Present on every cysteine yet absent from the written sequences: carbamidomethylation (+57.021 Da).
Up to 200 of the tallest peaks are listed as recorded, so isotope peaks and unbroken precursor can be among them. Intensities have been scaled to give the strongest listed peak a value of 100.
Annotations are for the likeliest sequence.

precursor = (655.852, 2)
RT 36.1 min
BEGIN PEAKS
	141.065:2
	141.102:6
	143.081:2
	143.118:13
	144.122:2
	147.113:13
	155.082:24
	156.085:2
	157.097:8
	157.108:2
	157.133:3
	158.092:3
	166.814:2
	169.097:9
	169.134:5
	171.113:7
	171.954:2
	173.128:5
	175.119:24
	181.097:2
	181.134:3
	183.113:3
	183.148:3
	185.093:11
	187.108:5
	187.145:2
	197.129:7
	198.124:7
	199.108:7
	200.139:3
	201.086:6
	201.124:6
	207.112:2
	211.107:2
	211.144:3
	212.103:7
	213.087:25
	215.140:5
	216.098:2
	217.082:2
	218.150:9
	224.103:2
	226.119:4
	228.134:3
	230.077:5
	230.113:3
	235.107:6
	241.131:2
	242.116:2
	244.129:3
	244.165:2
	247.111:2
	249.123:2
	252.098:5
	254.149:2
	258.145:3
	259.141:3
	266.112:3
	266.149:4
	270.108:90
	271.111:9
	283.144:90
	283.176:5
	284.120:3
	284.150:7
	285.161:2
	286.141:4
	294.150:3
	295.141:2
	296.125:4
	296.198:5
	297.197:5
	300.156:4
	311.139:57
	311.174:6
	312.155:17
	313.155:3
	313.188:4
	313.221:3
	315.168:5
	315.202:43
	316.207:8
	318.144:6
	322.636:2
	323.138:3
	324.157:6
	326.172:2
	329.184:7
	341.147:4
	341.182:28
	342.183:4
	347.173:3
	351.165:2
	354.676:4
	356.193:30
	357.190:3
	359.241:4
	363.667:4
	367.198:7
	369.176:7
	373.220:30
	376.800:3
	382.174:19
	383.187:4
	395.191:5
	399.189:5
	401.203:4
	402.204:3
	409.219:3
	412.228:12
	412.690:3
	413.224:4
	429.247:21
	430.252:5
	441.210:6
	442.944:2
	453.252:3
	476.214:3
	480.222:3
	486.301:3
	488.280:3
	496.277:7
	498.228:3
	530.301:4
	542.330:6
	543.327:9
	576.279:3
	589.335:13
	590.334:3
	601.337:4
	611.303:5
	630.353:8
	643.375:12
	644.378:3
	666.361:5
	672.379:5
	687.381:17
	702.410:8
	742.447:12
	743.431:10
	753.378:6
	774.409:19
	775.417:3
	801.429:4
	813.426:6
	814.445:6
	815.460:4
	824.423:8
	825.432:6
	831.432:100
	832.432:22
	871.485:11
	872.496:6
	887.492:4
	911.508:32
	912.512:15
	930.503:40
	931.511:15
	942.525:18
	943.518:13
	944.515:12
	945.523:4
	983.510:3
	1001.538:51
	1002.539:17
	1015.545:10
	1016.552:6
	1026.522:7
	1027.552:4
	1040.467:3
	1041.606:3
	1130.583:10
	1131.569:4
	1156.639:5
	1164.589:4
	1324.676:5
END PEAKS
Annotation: 270.108 = b3, 315.202 = y3, 341.182 = a4, 155.082 = b2, 429.247 = y4, 942.525 = y9, 312.155 = internal-PDV, 147.113 = y1, 643.375 = y6, 742.447 = y7, 871.485 = y8, 218.150 = y2, 271.111 = b3 13C, 316.207 = y3 13C, 329.184 = internal-TLN, 369.176 = b4, 542.330 = y5, 201.124 = y2-NH3, 872.496 = y8 13C, 430.252 = y4 13C, 252.098 = b3-H2O, 611.303 = internal-PDVAEV, 401.203 = internal-AEVT, 286.141 = internal-DVA, 313.188 = y6-H2O^2+, 342.183 = a4 13C, 300.156 = internal-VAE, 1164.589 = b12, 644.378 = y6 13C, 313.155 = internal-PDV 13C, 200.139 = y2-H2O, 351.165 = b4-H2O, 242.116 = a3, 156.085 = b2 13C
Match: GPDVAEVTLNPAK
Estimated confidence: 99%
Modified residues: none
Calculated monoisotopic mass: 1309.6878 Da
Matched intensity: 25%
Cleavages seen: 11 of 12
Precursor neutral mass: 1309.689 Da
Stretches of unproven order: G1-P2

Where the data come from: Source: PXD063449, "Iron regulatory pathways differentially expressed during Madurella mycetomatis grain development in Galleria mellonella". The specimen is from Madurella mycetomatis. Sample details: strain: MM55; material: mycelia; treatment: iron limitation; time: 7 days; medium: iron-deplete yeast nitrogen base with glucose and glutamine, pH 6.5; extract: SDS lysate, FASP tryptic digest. The proteins were cleaved with trypsin. Instrument: Q Exactive, HCD.